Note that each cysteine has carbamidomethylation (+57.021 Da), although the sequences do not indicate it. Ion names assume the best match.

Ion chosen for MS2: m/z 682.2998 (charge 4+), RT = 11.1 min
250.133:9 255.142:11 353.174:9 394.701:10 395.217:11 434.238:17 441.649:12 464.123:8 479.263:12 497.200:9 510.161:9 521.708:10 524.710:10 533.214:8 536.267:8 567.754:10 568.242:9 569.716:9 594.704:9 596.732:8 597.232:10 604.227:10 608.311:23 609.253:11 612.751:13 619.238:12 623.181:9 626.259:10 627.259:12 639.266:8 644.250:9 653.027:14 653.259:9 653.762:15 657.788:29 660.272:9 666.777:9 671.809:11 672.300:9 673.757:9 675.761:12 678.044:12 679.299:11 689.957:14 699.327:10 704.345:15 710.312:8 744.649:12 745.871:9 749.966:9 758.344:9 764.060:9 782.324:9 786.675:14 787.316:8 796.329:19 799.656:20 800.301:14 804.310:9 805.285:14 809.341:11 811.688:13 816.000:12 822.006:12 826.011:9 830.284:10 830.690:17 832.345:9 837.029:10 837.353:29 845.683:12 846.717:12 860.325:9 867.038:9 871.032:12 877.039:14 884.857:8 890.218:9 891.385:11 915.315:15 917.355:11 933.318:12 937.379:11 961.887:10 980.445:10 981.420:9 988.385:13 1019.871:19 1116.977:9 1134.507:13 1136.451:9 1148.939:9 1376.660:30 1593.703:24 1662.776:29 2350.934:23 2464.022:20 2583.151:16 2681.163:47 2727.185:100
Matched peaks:
1134.507 y(10)
567.754 y(10)²⁺
1376.660 y(12) +LE
830.690 y(20)³⁺
479.263 b(3) +VHK(glut)
608.311 b(4) +E
533.214 b(7)²⁺ +CCH
619.238 b(9)²⁺ +GD
837.029 b(20)³⁺
524.710 b(7)-NH3²⁺
666.777 b(10)-H2O²⁺
678.044 parent-NH3⁴⁺
Proposed sequence: VHK(glut)ECCHGDLLECADDRADLAK (confidence 0.30); another sequence or form (confidence 0.70)
Precursor neutral mass: 2725.170 Da

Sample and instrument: This sample is of Mus musculus origin. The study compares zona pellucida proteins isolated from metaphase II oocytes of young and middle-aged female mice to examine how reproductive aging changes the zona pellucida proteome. Recorded for this sample: material: zona pellucida from MII oocytes. The proteins were cleaved with trypsin.